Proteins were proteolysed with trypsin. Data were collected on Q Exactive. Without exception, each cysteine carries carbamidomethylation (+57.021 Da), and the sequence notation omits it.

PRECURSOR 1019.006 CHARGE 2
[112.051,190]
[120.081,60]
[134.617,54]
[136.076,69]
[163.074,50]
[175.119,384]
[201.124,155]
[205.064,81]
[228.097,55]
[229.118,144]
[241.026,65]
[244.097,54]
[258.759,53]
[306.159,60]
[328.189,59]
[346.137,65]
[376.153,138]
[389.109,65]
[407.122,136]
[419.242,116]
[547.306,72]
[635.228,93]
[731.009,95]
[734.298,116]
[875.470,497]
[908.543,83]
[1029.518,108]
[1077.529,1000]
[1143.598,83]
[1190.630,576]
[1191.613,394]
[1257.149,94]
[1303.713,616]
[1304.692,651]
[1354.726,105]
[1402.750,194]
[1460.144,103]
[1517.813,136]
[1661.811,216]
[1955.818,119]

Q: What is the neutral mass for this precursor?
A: Subtract 1.00728 from the m/z and multiply the result by 2: 2035.997 Da.

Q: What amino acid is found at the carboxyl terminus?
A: Arginine [R].

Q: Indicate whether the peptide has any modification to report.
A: Yes. Modification(s): oxidation on M3.

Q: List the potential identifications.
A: DLM[+15.9949]GSDVLISDQSLQIMR (99%)

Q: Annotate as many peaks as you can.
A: 175.119 y1, 201.124 a2, 205.064 int(M[+15.9949]G), 229.118 b2, 306.159 y2, 328.189 int(DVL), 376.153 b3, 407.122 int(M[+15.9949]GSD), 419.242 y3, 547.306 y4, 635.228 b6, 734.298 b7, 875.470 y7, 1077.529 y9, 1190.630 y10, 1303.713 y11, 1402.750 y12, 1517.813 y13

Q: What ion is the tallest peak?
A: At m/z 1077.529: y9, corresponding to the last 9 residues (SDQSLQIMR), charge 1+.

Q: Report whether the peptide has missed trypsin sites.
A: No missed sites.

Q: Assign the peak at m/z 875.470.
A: The ion observed at m/z 875.470 is y7. It represents the last 7 residues (QSLQIMR), charge 1+.

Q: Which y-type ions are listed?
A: y1, y2, y3, y4, y7, y9, y10, y11, y12 and y13.